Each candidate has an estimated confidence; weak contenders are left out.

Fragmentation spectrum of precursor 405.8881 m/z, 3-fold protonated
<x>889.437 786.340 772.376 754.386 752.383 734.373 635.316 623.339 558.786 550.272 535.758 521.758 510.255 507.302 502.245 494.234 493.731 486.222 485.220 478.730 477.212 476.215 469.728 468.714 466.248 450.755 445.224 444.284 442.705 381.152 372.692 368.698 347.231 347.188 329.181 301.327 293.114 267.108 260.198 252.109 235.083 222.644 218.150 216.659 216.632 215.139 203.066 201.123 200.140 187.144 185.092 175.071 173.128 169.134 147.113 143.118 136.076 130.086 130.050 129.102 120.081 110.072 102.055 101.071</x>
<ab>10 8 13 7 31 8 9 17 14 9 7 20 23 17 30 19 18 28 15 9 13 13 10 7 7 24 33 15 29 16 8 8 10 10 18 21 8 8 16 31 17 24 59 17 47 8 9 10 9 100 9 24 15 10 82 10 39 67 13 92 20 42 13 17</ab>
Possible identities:
- DSIYRHPSLK | very high
PTMs: none
Chemical formula: C54H86N16O16
Mass error: +1.4 ppm
Matched intensity: 37%
Cleavages seen: 7 of 9
Protein match: Transcriptional regulator ATRX (Atrx, Q61687)
Position in protein: 183-192
Peak assignments: {"110.072": "imm H", "129.102": "y1-H2O", "130.086": "y1-NH3", "136.076": "imm Y", "147.113": "y1", "175.071": "a2", "203.066": "b2", "222.644": "y4++", "260.198": "y2", "347.231": "y3", "444.284": "y4", "450.755": "y7++", "469.728": "b8-H2O++", "478.730": "b8++", "507.302": "y8++", "635.316": "b5", "772.376": "b6"}

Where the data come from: Species: Mus musculus. Conditions of this sample: strain: C57BL/10J; extract: SDS lysate, MED FASP LysC and trypsin digest. The protease used was trypsin. Fragmentation: HCD; instrument: Q Exactive HF.